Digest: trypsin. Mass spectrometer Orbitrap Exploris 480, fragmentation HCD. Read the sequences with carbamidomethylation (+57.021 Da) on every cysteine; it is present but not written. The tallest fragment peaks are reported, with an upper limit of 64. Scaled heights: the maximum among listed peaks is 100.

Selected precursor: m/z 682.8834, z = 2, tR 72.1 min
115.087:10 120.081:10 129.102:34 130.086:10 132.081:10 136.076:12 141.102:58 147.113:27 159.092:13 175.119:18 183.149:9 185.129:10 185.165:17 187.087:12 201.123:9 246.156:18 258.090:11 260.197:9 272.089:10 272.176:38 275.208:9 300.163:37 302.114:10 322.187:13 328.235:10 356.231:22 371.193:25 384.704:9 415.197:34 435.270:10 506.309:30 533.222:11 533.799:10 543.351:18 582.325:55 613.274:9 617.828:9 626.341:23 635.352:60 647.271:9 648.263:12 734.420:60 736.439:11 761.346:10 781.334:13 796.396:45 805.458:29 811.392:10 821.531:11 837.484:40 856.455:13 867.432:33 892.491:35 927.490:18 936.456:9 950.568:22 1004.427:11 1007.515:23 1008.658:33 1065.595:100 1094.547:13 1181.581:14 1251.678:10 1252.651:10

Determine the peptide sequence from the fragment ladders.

The 2+ precursor at m/z 682.8834 corresponds to a neutral mass of 1363.752 Da.

y series from the C-terminal end, starting value H2O + H+ (19.018):
y1 147.113: +128.095 = K
y2 275.208: +128.095 = K
y ion 736.439: +461.231 = residues left unassigned
y ion 837.484: +101.045 = T
y ion 950.568: +113.084 = L/I
y ion 1065.595: +115.027 = D
y ion 1251.678: +186.083 = W
Remainder from the last y ion to MH+: 113.08 = L/I

Combined: LWDLT[461.231]KK. These steps give only the mass of each gap. L is written for L/I.

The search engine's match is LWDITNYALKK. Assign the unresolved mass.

NYAL accounts for the 461.231 gap (calc. 461.227).
Calculated mass 1363.750 Da; observed 1363.752 Da.

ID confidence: almost certain, 99%
Ion assignments: {"147.11": "y1", "275.21": "y2", "736.44": "y6", "837.48": "y7", "950.57": "y8", "1065.60": "y9", "1251.68": "y10", "626.34": "y10++", "415.20": "b3", "129.10": "y1-H2O", "130.09": "y1-NH3", "617.83": "y10-NH3++", "272.18": "a2", "136.08": "Imm-Y", "159.09": "Imm-W"}
Probable second peptide in the scan: AASSHTGAIASSDSAVEALFR, 3+, precursor 683.34. Ions: y1 175.12, y2 322.19, y3 435.27, y4 506.31, y5 635.35, y6 734.42, b9 796.40, y7 805.46, b10 867.43, y8 892.49, y9 1007.52, y10 1094.55, y11 1181.58